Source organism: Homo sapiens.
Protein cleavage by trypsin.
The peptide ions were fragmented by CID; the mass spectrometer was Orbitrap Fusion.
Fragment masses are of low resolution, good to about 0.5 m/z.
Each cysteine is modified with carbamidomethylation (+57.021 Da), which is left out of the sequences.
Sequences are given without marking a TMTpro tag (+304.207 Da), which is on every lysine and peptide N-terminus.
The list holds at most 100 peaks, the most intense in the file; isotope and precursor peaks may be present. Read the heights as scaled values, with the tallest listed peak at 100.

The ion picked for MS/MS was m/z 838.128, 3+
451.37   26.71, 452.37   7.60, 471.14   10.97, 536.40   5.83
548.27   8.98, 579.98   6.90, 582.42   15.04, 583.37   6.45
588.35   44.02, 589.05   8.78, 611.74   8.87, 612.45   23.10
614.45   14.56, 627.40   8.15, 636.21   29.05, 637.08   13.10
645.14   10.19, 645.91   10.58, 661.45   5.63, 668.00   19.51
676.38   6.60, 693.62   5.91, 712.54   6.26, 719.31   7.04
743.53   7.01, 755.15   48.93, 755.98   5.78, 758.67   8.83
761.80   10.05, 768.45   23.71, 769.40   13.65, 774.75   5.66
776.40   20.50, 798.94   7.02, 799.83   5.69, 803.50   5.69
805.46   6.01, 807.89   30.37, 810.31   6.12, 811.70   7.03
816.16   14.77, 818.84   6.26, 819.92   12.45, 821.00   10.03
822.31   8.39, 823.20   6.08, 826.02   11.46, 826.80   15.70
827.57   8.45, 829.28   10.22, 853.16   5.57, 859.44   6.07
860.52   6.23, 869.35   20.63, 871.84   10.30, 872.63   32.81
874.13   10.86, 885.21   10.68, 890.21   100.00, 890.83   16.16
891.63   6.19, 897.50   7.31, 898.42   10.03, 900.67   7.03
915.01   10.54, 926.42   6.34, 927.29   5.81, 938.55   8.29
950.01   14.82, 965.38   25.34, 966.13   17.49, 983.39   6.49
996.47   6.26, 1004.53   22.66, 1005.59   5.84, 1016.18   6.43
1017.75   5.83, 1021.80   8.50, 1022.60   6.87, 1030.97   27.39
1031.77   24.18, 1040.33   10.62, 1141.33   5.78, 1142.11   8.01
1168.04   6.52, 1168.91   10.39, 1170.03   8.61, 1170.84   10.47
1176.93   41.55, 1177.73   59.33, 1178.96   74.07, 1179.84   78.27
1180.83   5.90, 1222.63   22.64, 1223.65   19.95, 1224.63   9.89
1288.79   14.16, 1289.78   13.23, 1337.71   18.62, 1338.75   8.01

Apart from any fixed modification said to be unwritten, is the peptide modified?
No.

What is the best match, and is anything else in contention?
- ENIDIDAFDKEYK	99%

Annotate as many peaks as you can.
y1 (451.37), y2 (614.45), y3 (743.53), y4^2 (588.35), y5^2 (645.91), y7^2 (755.15), y10^2 (926.42), y12^2 (1040.33), b2 (548.27), b3 (661.45), b4 (776.40), b6 (1004.53), b8 (1222.63), b8^2 (611.74), b9 (1337.71), b11^2 (950.01), y8-H2O^2 (803.50), y1+i (452.37), b6+i (1005.59), b8+i (1223.65), b9+i (1338.75)

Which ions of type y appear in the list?
y1, y2, y3, y4, y5, y7, y10 and y12.

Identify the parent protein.
C-myc promoter-binding protein (DENND4A, Q7Z401), residues 1814 to 1826.